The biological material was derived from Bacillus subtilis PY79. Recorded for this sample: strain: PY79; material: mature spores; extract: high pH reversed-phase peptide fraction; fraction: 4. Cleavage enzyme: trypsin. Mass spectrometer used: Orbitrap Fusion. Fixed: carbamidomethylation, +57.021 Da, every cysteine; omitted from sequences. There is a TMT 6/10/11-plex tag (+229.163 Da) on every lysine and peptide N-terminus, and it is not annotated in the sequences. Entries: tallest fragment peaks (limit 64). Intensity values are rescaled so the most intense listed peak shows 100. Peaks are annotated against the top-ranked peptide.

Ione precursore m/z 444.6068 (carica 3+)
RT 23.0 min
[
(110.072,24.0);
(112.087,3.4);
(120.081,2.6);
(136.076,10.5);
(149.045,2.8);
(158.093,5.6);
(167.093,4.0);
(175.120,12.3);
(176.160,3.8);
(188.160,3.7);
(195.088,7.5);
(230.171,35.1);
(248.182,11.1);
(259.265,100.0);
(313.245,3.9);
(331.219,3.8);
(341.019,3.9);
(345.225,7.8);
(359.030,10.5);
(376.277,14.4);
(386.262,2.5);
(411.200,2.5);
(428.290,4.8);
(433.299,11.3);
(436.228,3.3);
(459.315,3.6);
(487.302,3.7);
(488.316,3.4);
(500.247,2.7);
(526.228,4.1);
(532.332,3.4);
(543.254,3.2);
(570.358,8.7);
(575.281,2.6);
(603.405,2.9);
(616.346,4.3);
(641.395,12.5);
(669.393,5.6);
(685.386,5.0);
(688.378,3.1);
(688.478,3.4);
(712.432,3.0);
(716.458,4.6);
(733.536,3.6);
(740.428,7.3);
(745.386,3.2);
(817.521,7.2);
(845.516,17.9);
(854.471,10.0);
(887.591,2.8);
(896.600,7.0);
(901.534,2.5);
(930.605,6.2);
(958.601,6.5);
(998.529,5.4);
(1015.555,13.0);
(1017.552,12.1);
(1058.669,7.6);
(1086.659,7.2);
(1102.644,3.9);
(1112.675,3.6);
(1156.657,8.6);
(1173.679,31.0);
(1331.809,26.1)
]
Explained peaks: 175.12 y1 | 487.30 y4 | 616.35 y5 | 745.39 y6 | 845.52 b3 | 958.60 b4 | 1086.66 b5 | 158.09 y1-NH3 | 688.48 a2 | 817.52 a3 | 930.61 a4 | 1058.67 a5 | 1331.81 p | 112.09 immonium R-NH3 | 230.17 tag ion
ID: KEELQAR
ID confidence: 0.90
Not ruled out: none in contention
Modifications: only the fixed ones
Molecular formula: C52[13C]8H104N14[15N]2O17
Error: +0.8 ppm
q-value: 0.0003
Source protein: Septation ring formation regulator EzrA (ezrA, O34894)
Species: Bacillus subtilis
Measured neutral mass: 1330.799 Da
Order not shown by the fragments: none